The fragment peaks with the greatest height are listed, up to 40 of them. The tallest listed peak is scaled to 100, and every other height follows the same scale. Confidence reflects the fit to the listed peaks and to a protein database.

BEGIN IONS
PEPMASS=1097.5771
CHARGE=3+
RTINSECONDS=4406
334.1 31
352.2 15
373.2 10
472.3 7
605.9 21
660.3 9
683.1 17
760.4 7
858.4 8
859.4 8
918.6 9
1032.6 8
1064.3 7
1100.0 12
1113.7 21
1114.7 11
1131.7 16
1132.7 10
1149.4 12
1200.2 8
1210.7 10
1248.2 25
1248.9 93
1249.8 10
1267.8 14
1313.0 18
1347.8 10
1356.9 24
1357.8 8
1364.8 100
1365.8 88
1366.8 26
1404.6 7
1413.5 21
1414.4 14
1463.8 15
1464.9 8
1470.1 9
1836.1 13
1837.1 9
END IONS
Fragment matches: 858.4 = y8, 1113.7 = y11, 1210.7 = y12, 605.9 = y12^2, 1267.8 = y13, 1364.8 = y14, 683.1 = y14^2, 1463.8 = y15, 1836.1 = y18, 918.6 = y18^2, 1064.3 = y20^2, 1100.0 = y21^2, 1149.4 = y22^2, 1248.2 = y24^2, 1313.0 = y25^2, 1413.5 = y27^2, 1470.1 = y28^2, 352.2 = b3, 334.1 = b3-H2O, 1114.7 = y11+i, 1365.8 = y14+i, 1464.9 = y15+i, 1837.1 = y18+i
Candidates: {"STYLNSEPTVAQYPFKVPGPPGTPVVTLSSR at M+1": "80%", "STYLNSEPTVAQ[Deamidated]YPFKVPGPPGTPVVTLSSR": "5%"}
Protein: Titin (TTN, Q8WZ42)
Position in protein: 23251-23281

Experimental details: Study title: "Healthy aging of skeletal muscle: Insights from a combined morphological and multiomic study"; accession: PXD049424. Sample source (organism): Homo sapiens. Experimental condition: material: skeletal muscle biopsy; clinical group: healthy (no neuromuscular disorder); extract: whole tissue protein lysate, tryptic digest. Proteins were cut into peptides with trypsin. Acquired on Orbitrap Fusion Lumos with HCD. Fragment tolerance: 0.5 m/z.